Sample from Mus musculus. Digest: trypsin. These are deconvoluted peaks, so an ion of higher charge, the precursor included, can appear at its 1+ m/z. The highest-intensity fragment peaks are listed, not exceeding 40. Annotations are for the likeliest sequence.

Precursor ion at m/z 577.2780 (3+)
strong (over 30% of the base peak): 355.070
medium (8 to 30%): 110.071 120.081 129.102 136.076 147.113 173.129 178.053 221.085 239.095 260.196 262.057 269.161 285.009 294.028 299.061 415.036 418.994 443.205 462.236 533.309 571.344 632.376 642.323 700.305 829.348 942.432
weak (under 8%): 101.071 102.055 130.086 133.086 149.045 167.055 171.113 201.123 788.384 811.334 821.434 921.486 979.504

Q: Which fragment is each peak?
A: y2+ +HI = 269.16, y3+ +C(+71.04) = 443.21, y5+ +EQ = 700.31, y6+ +E = 829.35, y7+ +L = 942.43, b2+ +LS = 201.12, b4+ +FN = 462.24, b7+ +PTQ = 788.38, y6-H2O+ = 811.33, b6-H2O+ = 642.32, a2+ = 173.13, imm Q = 101.07, imm E = 102.06, imm H = 110.07, imm F = 120.08

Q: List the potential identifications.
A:
- LSFNPTQLEEQC(+71.04)HI - highly likely

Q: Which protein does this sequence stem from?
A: Beta-lactoglobulin (LGB, P02754, Bos taurus), residues 165 to 178.

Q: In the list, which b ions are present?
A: b2, b4 and b7.